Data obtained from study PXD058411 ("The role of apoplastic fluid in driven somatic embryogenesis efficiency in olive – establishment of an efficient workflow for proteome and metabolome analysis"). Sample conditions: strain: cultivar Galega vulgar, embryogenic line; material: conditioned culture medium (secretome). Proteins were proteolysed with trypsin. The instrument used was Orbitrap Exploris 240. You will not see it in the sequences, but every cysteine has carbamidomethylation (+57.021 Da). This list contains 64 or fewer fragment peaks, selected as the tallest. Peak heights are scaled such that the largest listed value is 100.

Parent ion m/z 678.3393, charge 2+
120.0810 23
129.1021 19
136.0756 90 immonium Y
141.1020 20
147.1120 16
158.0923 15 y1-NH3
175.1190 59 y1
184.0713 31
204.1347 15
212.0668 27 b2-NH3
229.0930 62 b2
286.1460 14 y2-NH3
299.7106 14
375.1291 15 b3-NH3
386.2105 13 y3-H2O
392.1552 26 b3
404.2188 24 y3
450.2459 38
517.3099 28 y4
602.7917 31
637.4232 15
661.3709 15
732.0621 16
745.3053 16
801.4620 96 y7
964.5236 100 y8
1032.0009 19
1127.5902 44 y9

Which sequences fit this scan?
NNYYGNLLTQR (confident)

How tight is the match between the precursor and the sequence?
By calculation the m/z is 678.3388, which means an error of +0.8 ppm.

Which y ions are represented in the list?
y1, y3, y4, y7, y8 and y9.